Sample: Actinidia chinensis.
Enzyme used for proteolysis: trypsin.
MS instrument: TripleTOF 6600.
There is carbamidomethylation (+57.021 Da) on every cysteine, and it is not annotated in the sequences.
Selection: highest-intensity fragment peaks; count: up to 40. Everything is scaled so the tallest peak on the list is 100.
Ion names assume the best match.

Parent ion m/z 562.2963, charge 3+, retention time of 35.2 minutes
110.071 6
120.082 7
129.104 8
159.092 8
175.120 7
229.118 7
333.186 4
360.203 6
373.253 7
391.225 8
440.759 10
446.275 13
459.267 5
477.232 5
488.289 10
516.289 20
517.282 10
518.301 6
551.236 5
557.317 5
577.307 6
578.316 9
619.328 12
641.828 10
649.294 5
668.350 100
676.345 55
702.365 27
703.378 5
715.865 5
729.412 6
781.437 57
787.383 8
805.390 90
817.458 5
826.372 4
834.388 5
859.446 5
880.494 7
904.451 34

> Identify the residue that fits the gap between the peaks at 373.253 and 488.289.
Gap of 115.036 observed, consistent with residue mass 115.027 for aspartate (D).

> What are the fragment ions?
175.120 is y_1 +R | 373.253 is y_3 +VV | 488.289 is y_4 +D | 619.328 is y_5 +M | 676.345 is y_6 +G | 805.390 is y_7 +E | 904.451 is y_8 +V | 668.350 is b_6 | 781.437 is b_7 +I | 391.225 is b_7^2 | 880.494 is b_8 +V | 440.759 is b_8^2 | 787.383 is y_7-H2O | 715.865 is y_13-H2O^2 | 229.118 is internal VE | 110.071 is immonium H | 120.082 is immonium F

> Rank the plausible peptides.
HVVFGQIVEGMDVVR [high, 99%]

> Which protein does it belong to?
Peptidyl-prolyl cis-trans isomerase (CEY00_Acc10775, A0A2R6R6T1), residues 133 to 147; it is shared, with other genes numbering 1.

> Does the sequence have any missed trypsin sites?
Missed sites: 0.